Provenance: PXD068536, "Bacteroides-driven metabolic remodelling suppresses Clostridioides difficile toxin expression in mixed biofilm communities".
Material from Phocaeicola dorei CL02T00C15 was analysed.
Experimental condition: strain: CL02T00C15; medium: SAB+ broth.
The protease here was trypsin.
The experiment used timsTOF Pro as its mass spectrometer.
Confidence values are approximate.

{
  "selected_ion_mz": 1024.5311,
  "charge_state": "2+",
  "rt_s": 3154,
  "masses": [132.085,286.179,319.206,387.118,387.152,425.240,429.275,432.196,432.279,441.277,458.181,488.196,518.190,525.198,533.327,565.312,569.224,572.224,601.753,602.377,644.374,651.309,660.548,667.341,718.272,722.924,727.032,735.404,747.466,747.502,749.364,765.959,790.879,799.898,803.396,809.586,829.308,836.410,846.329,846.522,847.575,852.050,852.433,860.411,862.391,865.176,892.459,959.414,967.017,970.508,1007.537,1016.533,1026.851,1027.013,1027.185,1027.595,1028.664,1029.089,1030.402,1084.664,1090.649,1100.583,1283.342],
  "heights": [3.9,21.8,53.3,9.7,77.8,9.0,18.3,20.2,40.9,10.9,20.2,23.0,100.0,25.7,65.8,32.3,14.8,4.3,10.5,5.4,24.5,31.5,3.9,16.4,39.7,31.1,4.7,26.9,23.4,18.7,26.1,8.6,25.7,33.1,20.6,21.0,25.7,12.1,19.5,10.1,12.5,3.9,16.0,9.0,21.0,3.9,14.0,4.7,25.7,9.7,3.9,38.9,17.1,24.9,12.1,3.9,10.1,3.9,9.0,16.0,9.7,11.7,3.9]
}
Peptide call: DAEAMAEQLKDVTLTIATK
P(correct): 0.99
Elemental formula: C87H150N22O32S
Monoisotopic mass: 2047.0507 Da
Mass error: -1.5 ppm
Bond coverage: 10 of 18
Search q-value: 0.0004
Protein's organism: Phocaeicola dorei
Observed mass: 2047.048 Da
What each peak is: 387.15 is b4, 432.28 is y4, 518.19 is b5, 533.33 is y5, 651.31 is b12++, 718.27 is b7, 747.47 is y7, 749.36 is b14-H2O++, 799.90 is b15-H2O++, 829.31 is b8-NH3, 846.33 is b8, 846.52 is y8, 959.41 is b9, 967.02 is y18++